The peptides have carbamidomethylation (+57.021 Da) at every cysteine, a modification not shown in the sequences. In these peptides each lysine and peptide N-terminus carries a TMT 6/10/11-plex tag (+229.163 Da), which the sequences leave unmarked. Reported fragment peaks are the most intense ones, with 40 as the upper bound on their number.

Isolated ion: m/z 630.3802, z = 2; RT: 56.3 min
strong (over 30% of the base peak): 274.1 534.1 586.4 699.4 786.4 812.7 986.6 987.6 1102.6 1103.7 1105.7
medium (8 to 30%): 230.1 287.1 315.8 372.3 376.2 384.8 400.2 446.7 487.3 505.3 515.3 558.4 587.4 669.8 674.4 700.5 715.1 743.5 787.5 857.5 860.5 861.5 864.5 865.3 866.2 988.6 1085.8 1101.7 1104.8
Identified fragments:
274.1  y2
674.4  y6
860.5  y8
287.1  b1
400.2  b2
487.3  b3
586.4  b4
699.4  b5
786.4  b6
857.5  b7
986.6  b8
372.3  a2
558.4  a4
587.4  b4 13C
700.5  b5 13C
787.5  b6 13C
861.5  y8 13C
987.6  b8 13C
Proposed peptide: GLSVISAEVR
Match probability: 0.99
Elemental formula: C52[13C]4H99N14[15N]O17
Theoretical neutral mass: 1258.7448 Da
Precursor mass error: +0.8 ppm
Cleavages seen: 8 of 9
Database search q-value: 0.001
From protein: Dihydrolipoamide acetyltransferase component of pyruvate dehydrogenase complex (PECAL_1P25950, A0A8J2SEJ5)
Order not shown by the fragments: V9-R10

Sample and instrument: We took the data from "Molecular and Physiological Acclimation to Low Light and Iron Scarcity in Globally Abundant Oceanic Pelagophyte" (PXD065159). Sample: Pelagomonas calceolata. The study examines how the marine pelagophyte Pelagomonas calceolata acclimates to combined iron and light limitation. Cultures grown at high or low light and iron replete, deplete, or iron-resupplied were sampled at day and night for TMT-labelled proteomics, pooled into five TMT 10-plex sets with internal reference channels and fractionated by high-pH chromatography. Recorded for this sample: strain: CCMP1756; material: cells; medium: Aquil synthetic seawater; mixed conditions: iron replete, deplete and resupply at high and low light, day and night, plus pooled reference; fraction: 10. Digestion protease: trypsin. Run on LTQ Orbitrap Velos, fragmented with CID. Fragment m/z values are accurate only to about 0.5.